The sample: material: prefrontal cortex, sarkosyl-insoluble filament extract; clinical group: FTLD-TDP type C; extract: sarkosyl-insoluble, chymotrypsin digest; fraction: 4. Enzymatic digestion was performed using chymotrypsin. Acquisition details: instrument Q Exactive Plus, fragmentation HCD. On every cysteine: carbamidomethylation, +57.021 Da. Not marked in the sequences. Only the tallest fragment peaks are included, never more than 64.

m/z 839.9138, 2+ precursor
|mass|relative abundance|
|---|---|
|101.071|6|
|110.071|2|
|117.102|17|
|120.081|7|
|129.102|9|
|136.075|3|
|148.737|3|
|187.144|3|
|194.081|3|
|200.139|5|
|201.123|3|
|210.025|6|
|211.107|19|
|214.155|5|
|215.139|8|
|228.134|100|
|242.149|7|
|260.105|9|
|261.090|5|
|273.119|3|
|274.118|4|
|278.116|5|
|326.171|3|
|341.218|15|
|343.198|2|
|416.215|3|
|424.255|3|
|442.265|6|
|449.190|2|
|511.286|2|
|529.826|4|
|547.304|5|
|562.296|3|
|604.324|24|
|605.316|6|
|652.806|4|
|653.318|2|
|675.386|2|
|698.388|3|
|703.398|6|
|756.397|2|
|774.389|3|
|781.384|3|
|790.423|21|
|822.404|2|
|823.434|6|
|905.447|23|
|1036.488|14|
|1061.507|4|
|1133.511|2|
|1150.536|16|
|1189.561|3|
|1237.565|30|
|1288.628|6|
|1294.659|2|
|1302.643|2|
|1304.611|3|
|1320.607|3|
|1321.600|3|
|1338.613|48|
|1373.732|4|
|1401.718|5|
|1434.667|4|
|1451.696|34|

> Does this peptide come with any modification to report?
No.

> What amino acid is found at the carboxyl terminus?
Methionine, symbol M.

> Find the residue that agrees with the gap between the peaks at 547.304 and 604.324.
The separation is 57.020, consistent with glycine (G) at residue mass 57.021.

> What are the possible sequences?
VQITSNMDSVGRIQM
Confidence: 0.99
Alternative assignments: none

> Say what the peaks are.
m/z 101.07: Q immonium
m/z 187.14: int. IT-CO
m/z 200.14: a2
m/z 211.11: b2-NH3
m/z 214.16: int. QI-CO
m/z 215.14: int. IT
m/z 228.13: b2
m/z 242.15: int. QI
m/z 260.11: y2-H2O
m/z 261.09: y2-NH3
m/z 278.12: y2
m/z 341.22: b3
m/z 343.20: int. QIT
m/z 416.22: int. ITSN
m/z 424.26: b4-H2O
m/z 442.27: b4
m/z 511.29: b5-H2O
m/z 547.30: y4
m/z 604.32: y5
m/z 703.40: y6
m/z 774.39: b7
m/z 781.38: y14-H2O^2
m/z 790.42: y7
m/z 905.45: y8
m/z 1036.49: y9
m/z 1133.51: y10-NH3
m/z 1150.54: y10
m/z 1237.57: y11
m/z 1288.63: b12
m/z 1320.61: y12-H2O
m/z 1321.60: y12-NH3
m/z 1338.61: y12
m/z 1401.72: b13
m/z 1434.67: y13-NH3
m/z 1451.70: y13

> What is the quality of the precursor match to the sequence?
The computed m/z is 839.9162; the error is therefore -2.8 ppm.

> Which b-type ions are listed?
b2, b3, b4, b7, b12 and b13.

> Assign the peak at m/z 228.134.
m/z 228.134 = b2; the first 2 residues (VQ), charge 1+.